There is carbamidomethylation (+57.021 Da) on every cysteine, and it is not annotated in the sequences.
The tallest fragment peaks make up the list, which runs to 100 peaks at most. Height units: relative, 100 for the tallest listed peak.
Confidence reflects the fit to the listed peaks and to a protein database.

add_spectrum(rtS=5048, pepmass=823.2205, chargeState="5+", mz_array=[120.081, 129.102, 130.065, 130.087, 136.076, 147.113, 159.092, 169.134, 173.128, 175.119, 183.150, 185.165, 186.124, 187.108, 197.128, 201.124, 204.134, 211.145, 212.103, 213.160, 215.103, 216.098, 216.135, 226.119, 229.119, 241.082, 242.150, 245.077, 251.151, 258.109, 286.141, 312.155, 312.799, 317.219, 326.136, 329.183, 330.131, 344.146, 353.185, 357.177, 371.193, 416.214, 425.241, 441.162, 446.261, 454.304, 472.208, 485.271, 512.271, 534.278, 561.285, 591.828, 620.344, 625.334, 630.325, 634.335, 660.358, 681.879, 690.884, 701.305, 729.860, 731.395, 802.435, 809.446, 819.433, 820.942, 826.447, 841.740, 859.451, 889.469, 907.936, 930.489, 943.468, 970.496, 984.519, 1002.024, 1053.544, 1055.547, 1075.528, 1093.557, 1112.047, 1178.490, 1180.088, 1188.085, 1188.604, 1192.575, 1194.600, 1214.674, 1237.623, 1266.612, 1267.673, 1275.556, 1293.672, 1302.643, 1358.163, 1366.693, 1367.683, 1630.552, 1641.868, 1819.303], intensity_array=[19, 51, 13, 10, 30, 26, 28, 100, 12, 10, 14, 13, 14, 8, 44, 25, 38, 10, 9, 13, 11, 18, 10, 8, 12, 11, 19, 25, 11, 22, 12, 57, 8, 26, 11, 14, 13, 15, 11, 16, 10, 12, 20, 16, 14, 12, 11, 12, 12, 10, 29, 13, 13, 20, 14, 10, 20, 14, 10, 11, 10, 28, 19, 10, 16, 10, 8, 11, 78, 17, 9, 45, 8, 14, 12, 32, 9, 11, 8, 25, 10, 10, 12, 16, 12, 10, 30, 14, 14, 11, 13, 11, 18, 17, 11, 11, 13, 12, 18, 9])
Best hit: PVDLSKWSGPLSLQEVDEQPQHPLHVTYAGAAVDELGK via the M+1 peak (90%)
Molecular formula: C184H284N48O59
Source protein: Phosphatidylethanolamine-binding protein 1 (PEBP1, P30086)
Observed mass: 4111.066 Da (M+1 peak)
Marked peaks:
y1-H2O 129.102
y1-NH3 130.087
imm(Y) 136.076
y1 147.113
imm(W) 159.092
a2 169.134
LS-CO internal 173.128
PL-CO internal 183.150
y2-H2O 186.124
y2-NH3 187.108
b2 197.128
LS internal 201.124
y2 204.134
PL internal 211.145
VD internal 215.103
SK internal 216.135
QP internal 226.119
DL internal 229.119
LQ internal 242.150
DE internal 245.077
LH internal 251.151
QE internal 258.109
AVD internal 286.141
b3 312.155
y3 317.219
EVD-H2O internal 326.136
SLQ internal 329.183
EVD internal 344.146
LQE-H2O internal 353.185
QEV internal 357.177
LQE internal 371.193
b4 425.241
y4 446.261
QEVD internal 472.208
b5 512.271
b10^2+ 534.278
y5 561.285
b12-H2O^2+ 625.334
b12^2+ 634.335
y6 660.358
b13-H2O^2+ 681.879
b13^2+ 690.884
y7 731.395
y8 802.435
b15^2+ 819.433
y16^2+ 820.942
b7 826.447
y9 859.451
y17^2+ 889.469
y10 930.489
b9 970.496
y19^2+ 1002.024
y11 1093.557
y22^2+ 1188.085
y12 1194.600
y23^2+ 1237.623
b12 1267.673
y13 1293.672

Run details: The sample was taken from Homo sapiens. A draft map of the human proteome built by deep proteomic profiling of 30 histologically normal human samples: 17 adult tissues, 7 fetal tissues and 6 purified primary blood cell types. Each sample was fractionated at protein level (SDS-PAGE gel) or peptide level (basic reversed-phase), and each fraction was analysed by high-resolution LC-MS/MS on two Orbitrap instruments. Experimental condition: clinical group: histologically normal; time: fetal; material: heart; extract: basic reversed-phase peptide fractionation; method: basic reversed-phase fractionation, LTQ Orbitrap Elite; fraction: 15. Proteins were cut into peptides with trypsin. Fragmented by HCD.